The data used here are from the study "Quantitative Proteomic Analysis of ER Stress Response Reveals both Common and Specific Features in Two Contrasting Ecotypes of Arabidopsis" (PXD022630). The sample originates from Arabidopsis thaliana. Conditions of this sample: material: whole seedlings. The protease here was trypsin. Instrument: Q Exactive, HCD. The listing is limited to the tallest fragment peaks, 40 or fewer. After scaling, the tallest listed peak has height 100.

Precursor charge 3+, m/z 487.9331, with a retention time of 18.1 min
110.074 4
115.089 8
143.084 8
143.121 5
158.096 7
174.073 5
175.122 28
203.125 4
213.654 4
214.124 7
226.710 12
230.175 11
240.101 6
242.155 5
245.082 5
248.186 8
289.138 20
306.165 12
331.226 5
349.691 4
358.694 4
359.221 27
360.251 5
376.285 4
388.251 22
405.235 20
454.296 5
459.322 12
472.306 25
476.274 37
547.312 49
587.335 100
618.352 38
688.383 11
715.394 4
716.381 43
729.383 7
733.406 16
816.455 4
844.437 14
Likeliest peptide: (+229.16)-ELDEQAAAVMR, 0.99
Modifications: a TMT 6/10/11-plex tag on the N-terminus | Chemical formula: C58[13C]4H105N16[15N]O21S | Theoretical neutral mass: 1460.7496 Da | Precursor mass error: +19.0 ppm | Backbone bonds with an ion: 10 of 10 | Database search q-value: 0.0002 | Measured neutral mass: 1460.777 Da
Assigned peaks: b3 = 587.335, y5 = 547.312, b4 = 716.381, y6 = 618.352, y4 = 476.274, y1 = 175.122, b1 = 359.221, b2 = 472.306, y3 = 405.235, y2-NH3 = 289.138, b5 = 844.437, y2 = 306.165, cleaved tag = 230.175, a4 = 688.383, int(AA-CO) = 115.089, int(AA) = 143.084, y7-NH3 = 729.383, int(AAA) = 214.124, y1-NH3 = 158.096, int(DE) = 245.082, int(AAV) = 242.155, a1 = 331.226, b2-H2O = 454.296, a5 = 816.455